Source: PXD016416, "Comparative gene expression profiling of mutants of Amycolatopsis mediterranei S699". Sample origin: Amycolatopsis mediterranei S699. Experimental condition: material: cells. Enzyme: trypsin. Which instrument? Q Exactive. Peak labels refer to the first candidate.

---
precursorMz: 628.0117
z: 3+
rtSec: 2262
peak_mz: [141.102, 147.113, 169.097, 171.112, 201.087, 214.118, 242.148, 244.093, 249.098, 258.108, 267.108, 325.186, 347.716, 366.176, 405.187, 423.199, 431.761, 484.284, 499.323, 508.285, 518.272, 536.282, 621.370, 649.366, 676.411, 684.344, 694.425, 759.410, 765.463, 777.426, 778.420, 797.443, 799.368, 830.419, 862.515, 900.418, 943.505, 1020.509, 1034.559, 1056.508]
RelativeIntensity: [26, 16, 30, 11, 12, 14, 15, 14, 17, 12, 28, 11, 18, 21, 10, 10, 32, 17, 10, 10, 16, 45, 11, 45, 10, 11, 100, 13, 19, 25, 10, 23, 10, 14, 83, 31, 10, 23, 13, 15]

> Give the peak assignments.
147.113 -> y1 +K, 484.284 -> y4 +HTV, 694.425 -> y6 +PL, 347.716 -> y6²⁺, 765.463 -> y7 +A, 862.515 -> y8 +P, 431.761 -> y8²⁺, 1034.559 -> y10 +GD, 267.108 -> b2 +EH, 366.176 -> b3 +V, 423.199 -> b4 +G, 536.282 -> b5 +L, 649.366 -> b6 +L, 325.186 -> b6²⁺, 777.426 -> b7 +Q, 1020.509 -> b10 +AGD, 676.411 -> y6-H2O, 249.098 -> b2-H2O, 405.187 -> b4-H2O, 518.272 -> b5-H2O, 759.410 -> b7-H2O, 508.285 -> a5, 621.370 -> a6, 141.102 -> int(PA-CO), 169.097 -> int(PA), 171.112 -> int(GL), 242.148 -> int(LQ), 244.093 -> int(AGD)

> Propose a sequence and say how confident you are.
EHVGLLQAGDPAPLHTVK
Match confidence: firm
Could also be: none found
Apparently also in the isolation window: GGVVLTDDPALAK (2+, m/z 628.35): 214.118 -> b3, 499.323 -> y5, 830.419 -> y8, 943.505 -> y9